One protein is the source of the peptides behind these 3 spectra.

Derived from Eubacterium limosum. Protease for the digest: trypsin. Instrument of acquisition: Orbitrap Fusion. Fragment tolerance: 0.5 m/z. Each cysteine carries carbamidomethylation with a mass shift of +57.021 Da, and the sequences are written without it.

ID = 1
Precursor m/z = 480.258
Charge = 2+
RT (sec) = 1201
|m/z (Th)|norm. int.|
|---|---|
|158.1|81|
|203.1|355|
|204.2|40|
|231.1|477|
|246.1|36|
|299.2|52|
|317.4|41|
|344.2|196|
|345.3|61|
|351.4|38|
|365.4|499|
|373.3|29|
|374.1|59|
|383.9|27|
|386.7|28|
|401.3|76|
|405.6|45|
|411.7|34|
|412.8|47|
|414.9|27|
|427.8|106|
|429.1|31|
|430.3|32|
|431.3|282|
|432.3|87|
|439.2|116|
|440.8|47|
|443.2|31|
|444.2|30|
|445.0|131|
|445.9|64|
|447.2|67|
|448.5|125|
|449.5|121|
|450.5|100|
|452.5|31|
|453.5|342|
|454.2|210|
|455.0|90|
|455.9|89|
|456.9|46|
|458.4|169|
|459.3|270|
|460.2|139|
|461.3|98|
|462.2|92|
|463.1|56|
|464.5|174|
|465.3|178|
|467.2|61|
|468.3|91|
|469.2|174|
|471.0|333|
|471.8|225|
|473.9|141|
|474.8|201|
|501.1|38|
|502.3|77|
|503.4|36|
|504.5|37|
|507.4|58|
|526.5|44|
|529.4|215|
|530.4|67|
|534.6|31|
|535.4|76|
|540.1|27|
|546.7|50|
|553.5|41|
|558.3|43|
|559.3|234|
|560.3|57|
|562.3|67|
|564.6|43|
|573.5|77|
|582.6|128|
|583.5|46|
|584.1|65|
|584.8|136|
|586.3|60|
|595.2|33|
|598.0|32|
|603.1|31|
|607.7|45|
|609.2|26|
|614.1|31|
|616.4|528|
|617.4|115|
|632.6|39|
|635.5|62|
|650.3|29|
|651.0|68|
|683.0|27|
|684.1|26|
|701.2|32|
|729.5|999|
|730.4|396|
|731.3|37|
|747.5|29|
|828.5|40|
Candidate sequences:
- MVLGGAGGAAR (99%)
Assigned peaks: 158.1: y1-NH3+, 203.1: a2+, 231.1: b2+, 246.1: y2+, 299.2: y3-H2O+, 317.4: y3+, 344.2: b3+, 365.4: y9++, 373.3: a4+, 401.3: b4+, 431.3: y5+, 432.3: y5+ iso1, 458.4: b5+, 471.0: precursor-H2O++, 502.3: y6+, 529.4: b6+, 530.4: b6+ iso1, 559.3: y7+, 560.3: y7+ iso1, 586.3: b7+, 616.4: y8+, 617.4: y8+ iso1, 729.5: y9+, 730.4: y9+ iso1, 828.5: y10+

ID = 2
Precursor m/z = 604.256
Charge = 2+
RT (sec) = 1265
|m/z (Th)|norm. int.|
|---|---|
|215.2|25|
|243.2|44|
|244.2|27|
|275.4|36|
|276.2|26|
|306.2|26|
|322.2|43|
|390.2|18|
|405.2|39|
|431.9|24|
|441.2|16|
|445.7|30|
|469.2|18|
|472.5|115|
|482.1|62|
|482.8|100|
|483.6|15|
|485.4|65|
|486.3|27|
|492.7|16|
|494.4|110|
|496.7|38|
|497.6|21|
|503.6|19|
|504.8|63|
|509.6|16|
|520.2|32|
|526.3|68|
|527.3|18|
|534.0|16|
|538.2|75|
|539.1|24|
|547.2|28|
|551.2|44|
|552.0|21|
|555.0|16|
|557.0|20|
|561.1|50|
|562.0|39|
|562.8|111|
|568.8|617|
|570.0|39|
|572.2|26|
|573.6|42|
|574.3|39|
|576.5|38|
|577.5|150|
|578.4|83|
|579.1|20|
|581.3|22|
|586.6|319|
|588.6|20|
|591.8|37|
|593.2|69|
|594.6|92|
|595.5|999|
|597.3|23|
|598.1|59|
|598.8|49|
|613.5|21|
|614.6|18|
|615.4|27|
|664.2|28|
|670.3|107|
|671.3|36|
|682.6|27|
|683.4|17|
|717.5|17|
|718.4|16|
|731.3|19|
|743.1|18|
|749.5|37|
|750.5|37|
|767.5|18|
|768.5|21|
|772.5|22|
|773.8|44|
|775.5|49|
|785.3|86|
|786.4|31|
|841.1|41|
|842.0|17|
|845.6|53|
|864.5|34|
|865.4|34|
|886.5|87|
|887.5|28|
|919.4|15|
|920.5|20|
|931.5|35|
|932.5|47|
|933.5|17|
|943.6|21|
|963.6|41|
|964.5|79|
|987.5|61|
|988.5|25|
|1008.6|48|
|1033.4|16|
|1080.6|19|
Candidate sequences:
- GYTTDGSGYMR (99%)
Assigned peaks: 306.2: y2+, 322.2: b3+, 405.2: b4-H2O+, 494.4: y9++, 520.2: b5-H2O+, 526.3: y4+, 527.3: y4+ iso1, 538.2: b5+, 539.1: b5+ iso1, 577.5: b6-H2O+, 595.5: precursor-H2O++, 670.3: y6+, 671.3: y6+ iso1, 785.3: y7+, 786.4: y7+ iso1, 886.5: y8+, 887.5: y8+ iso1, 987.5: y9+, 988.5: y9+ iso1

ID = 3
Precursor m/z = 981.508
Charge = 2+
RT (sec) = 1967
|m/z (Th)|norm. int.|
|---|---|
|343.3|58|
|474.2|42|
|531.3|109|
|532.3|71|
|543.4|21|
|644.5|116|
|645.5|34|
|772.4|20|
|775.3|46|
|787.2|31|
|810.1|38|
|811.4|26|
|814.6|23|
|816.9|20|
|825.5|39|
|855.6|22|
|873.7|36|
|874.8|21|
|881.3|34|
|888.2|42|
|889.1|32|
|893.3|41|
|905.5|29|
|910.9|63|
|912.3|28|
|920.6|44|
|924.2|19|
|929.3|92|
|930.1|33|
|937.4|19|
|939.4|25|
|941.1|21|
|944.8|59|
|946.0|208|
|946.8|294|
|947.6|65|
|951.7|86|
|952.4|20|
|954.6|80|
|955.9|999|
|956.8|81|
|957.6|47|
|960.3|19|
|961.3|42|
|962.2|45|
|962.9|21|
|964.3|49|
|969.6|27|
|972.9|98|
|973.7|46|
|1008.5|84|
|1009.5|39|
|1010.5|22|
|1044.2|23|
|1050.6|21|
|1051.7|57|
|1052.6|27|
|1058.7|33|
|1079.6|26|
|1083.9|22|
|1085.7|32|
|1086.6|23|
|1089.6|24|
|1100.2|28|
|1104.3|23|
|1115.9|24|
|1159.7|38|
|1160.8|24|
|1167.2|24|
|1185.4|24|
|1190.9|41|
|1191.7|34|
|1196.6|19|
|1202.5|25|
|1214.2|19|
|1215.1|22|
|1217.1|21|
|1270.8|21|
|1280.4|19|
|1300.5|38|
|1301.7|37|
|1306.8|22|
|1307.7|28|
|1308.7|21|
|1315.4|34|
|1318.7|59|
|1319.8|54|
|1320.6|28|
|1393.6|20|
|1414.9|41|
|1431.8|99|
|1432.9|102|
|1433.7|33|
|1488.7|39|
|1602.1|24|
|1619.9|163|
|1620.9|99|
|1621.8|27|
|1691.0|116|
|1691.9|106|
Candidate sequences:
- ALESAALFTNATQIGMAPR (99%)
Assigned peaks: 343.3: y3+, 531.3: y5+, 543.4: b6+, 644.5: y6+, 645.5: y6+ iso1, 772.4: y7+, 873.7: y8+, 874.8: y8+ iso1, 946.0: y18++, 1058.7: y10+, 1089.6: b11+, 1159.7: y11+, 1160.8: y11+ iso1, 1306.8: y12+, 1318.7: b13+, 1319.8: b13+ iso1, 1431.8: b14+, 1432.9: b14+ iso1, 1619.9: b16+, 1620.9: b16+ iso1, 1691.0: b17+, 1691.9: b17+ iso1

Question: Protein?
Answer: Shikimate dehydrogenase (NADP(+)) (aroE, A0AAC9QVJ5).

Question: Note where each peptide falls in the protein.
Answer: GYTTDGSGYMR (104-114), MVLGGAGGAAR (128-138), ALESAALFTNATQIGMAPR (191-209).

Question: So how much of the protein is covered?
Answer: 14% of the protein: 41 of 284 residues.